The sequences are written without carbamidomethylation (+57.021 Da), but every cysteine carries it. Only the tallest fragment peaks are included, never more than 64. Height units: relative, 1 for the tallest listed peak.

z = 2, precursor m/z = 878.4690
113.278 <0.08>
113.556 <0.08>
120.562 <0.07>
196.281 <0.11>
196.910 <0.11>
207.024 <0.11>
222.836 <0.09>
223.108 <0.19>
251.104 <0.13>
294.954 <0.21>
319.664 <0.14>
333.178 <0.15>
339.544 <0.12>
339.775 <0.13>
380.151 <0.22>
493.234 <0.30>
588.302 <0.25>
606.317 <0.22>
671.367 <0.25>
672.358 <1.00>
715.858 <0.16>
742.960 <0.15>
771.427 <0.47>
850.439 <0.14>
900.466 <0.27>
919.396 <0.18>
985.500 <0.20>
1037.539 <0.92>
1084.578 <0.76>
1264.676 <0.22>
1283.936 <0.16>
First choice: SYEILLHEVPIEGQ[+0.9840]K (99%)
Elemental formula: C80H126N18O26
Theoretical neutral mass: 1754.9091 Da
Precursor mass error: +8.2 ppm
Backbone bonds with an ion: 9 of 14
Source protein: Krev interaction trapped protein 1 (KRIT1, O00522)
Residues: 32-46
Measured neutral mass: 1754.923 Da
Peak annotations:
| m/z | ion |
|---|---|
| 223.108 | a(2) |
| 251.104 | b(2) |
| 333.178 | y(3) |
| 380.151 | b(3) |
| 493.234 | b(4) |
| 588.302 | b(5)-H2O |
| 606.317 | b(5) |
| 672.358 | y(6) |
| 771.427 | y(7) |
| 900.466 | y(8) |
| 985.500 | b(8) |
| 1037.539 | y(9) |
| 1084.578 | b(9) |

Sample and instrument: The sample material stems from Homo sapiens. The sample was digested using trypsin. Fragmented by HCD.